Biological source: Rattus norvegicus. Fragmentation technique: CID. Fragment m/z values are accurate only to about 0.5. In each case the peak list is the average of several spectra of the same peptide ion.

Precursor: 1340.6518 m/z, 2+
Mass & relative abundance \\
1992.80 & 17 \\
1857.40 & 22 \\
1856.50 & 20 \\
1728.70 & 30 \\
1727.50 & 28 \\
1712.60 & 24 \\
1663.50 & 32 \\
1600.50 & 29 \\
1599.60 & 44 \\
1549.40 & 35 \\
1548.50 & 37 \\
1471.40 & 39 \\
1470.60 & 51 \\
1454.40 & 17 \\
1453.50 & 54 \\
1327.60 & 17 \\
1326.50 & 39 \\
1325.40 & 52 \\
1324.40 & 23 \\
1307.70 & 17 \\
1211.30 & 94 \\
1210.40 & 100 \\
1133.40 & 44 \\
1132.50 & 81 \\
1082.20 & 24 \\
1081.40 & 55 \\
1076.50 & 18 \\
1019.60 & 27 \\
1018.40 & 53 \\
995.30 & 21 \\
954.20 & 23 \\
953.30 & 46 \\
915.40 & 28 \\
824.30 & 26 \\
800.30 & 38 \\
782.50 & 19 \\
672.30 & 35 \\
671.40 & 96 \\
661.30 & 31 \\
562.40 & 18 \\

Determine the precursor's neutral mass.
Applying (m/z − 1.00728) × 2 yields 2679.289 Da.

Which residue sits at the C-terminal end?
Residue: lysine (K).

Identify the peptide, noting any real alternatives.
YVWLVYEQEQPLNCDEPILSNK (confidence 0.98)

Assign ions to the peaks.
[(671.40, "y6+"), (800.30, "y7+"), (915.40, "y8+"), (1018.40, "y9+"), (1132.50, "y10+"), (1470.60, "y13+"), (1599.60, "y14+"), (1727.50, "y15+"), (1856.50, "y16+"), (562.40, "b4+"), (661.30, "b5+"), (824.30, "b6+"), (953.30, "b7+"), (1081.40, "b8+"), (1210.40, "b9+"), (1548.50, "b12+"), (782.50, "y7-H2O+"), (1324.40, "y12-H2O+"), (1992.80, "b16-NH3+"), (672.30, "y6+ iso1"), (954.20, "b7+ iso1"), (1019.60, "y9+ iso1"), (1133.40, "y10+ iso1"), (1211.30, "b9+ iso1"), (1471.40, "y13+ iso1"), (1549.40, "b12+ iso1"), (1600.50, "y14+ iso1"), (1728.70, "y15+ iso1"), (1857.40, "y16+ iso1")]

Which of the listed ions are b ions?
b4, b5, b6, b7, b8, b9 and b12.

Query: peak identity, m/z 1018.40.
Identity of m/z 1018.40: y9+ - the last 9 residues (CDEPILSNK), charge 1+.